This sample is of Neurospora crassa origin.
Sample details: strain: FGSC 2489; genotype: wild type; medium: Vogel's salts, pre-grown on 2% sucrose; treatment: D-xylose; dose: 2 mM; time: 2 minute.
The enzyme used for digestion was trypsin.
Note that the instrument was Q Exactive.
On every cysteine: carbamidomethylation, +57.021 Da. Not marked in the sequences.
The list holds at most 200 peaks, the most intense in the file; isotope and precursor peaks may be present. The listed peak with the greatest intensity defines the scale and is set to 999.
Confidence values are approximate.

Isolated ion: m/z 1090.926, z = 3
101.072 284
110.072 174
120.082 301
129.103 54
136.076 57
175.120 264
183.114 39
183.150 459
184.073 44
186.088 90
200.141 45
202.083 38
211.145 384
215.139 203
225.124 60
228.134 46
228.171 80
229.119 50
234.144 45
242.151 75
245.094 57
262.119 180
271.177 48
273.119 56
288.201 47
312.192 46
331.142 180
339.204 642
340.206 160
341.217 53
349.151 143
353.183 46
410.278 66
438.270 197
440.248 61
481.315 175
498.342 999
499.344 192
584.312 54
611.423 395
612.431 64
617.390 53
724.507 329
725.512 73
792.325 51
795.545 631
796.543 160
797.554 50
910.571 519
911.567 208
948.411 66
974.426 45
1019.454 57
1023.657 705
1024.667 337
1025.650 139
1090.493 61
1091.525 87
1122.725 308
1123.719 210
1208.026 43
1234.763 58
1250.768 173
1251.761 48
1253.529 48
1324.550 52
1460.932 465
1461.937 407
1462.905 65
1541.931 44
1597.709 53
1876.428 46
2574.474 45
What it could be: {"FNSIADYHAAYASGQLTPLQVIDALLPLIR": "secure"}
PTMs: none
Theoretical neutral mass: 3269.7448 Da
Explained intensity: 87%
Taxon: Neurospora crassa
Measured neutral mass: 3269.756 Da
Order not fixed by the main ion series: F1-N2, I4-H8, A10-T17, P18-Q20, P27-L28
Fragment annotation: 175.120 y1; 288.201 y2; 498.342 y4; 611.423 y5; 724.507 y6; 795.545 y7; 910.571 y8; 1023.657 y9; 1122.725 y10; 1460.932 y13; 262.119 b2; 349.151 b3; 948.411 b8; 1019.454 b9; 271.177 y2-17; 481.315 y4-17; 245.094 b2-17; 331.142 b3-18; 183.150 internal PL-28; 184.073 internal NS-18; 186.088 internal GQ; 200.141 internal QV-28; 202.083 internal NS; 211.145 internal PL; 215.139 internal LT; 228.134 internal QV; 229.119 internal ID; 242.151 internal QL; 273.119 internal SGQ; 312.192 internal LTP; 339.204 internal PLQ; 341.217 internal LQV; 438.270 internal PLQV; 440.248 internal QLTP; 101.072 immonium Q; 110.072 immonium H; 120.082 immonium F; 136.076 immonium Y; 340.206 internal PLQ isotope; 499.344 y4 isotope; 612.431 y5 isotope; 725.512 y6 isotope; 796.543 y7 isotope; 911.567 y8 isotope; 1024.667 y9 isotope; 1123.719 y10 isotope; 1461.937 y13 isotope